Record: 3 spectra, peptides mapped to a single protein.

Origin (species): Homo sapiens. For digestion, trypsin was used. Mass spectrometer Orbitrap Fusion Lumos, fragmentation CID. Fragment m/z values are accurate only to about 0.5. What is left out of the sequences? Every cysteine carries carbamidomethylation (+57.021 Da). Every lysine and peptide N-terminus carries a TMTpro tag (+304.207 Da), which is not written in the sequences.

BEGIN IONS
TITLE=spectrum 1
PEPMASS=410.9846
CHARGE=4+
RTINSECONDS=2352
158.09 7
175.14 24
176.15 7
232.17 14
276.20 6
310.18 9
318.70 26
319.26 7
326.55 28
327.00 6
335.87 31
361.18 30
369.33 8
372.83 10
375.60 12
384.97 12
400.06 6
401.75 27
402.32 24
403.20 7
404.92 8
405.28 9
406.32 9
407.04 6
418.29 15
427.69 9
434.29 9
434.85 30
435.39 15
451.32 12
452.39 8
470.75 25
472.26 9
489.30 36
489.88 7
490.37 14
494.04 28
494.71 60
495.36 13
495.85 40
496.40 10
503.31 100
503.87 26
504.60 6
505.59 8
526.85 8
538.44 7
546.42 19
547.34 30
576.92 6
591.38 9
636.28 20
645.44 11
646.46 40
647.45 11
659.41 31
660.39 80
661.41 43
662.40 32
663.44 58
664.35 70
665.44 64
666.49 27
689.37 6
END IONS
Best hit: KMHFQEGR (near certain)
Interpreted peaks: y1-NH3 (158.09), y1 (175.14), y2 (232.17), y5^2 (318.70), y3 (361.18), b1^2 (369.33), b2^2 (434.85), y4 (489.30), b3^2 (503.31), b4^2 (576.92), y5 (636.28)

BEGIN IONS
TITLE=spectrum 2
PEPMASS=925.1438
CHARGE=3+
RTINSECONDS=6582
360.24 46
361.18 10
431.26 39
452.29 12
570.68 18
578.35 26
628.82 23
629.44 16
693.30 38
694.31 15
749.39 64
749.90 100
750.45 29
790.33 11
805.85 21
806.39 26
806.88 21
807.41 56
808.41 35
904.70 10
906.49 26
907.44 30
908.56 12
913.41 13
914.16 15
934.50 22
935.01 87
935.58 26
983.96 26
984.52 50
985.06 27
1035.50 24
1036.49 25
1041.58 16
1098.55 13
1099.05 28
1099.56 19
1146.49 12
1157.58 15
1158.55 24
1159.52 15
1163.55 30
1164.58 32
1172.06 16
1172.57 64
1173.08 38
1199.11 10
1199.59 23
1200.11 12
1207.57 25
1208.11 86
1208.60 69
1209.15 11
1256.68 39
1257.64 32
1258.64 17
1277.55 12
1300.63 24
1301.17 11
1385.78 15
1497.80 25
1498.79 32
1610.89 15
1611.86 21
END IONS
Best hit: FSQQQSFVQILQEVNDFAGQR (near certain)
Interpreted peaks: y3 (360.24), y3 13C (361.18), y4 (431.26), b1 (452.29), y5 (578.35), b8^2 (628.82), y6 (693.30), y6 13C (694.31), b10^2 (749.90), y7-NH3 (790.33), b11^2 (806.39), y7 (807.41), y7 13C (808.41), y8 (906.49), b13^2 (934.50), b14^2 (984.52), y9 (1035.50), b16^2 (1099.05), y10-NH3 (1146.49), b7 (1157.58), y10 (1163.55), b17^2 (1172.57), b18^2 (1208.11), b8 (1256.68), b8 13C (1257.64), b20^2 (1300.63), b10 (1497.80), b11 (1610.89)

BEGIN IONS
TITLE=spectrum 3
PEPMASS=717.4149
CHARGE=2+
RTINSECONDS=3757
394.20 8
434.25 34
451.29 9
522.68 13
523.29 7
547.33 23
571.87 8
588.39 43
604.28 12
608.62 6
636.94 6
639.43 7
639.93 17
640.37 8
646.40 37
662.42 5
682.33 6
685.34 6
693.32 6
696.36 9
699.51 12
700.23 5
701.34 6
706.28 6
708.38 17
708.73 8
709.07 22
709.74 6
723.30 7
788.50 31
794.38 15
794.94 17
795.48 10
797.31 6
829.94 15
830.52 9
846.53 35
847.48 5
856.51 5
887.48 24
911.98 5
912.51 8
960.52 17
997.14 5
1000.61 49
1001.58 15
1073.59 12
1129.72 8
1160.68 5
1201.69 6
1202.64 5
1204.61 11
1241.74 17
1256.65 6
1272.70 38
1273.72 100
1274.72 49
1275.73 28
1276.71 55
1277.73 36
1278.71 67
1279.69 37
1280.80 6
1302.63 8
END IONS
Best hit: ELVAENLSVR (near certain)
Interpreted peaks: b1 (434.25), b2 (547.33), y5 (588.39), b3 (646.40), b4-H2O (699.51), precursor-H2O^2 (708.38), y7 (788.50), b5 (846.53), b5 13C (847.48), y8 (887.48), b6 (960.52), y9 (1000.61), y9 13C (1001.58), b7 (1073.59), b8 (1160.68), b9-H2O (1241.74)

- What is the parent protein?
  Cdc42-interacting protein 4 (TRIP10, Q15642).

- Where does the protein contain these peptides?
  FSQQQSFVQILQEVNDFAGQR (67-87), ELVAENLSVR (88-97), KMHFQEGR (114-121).

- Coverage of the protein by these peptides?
  6%, that is 39 of 601 residues.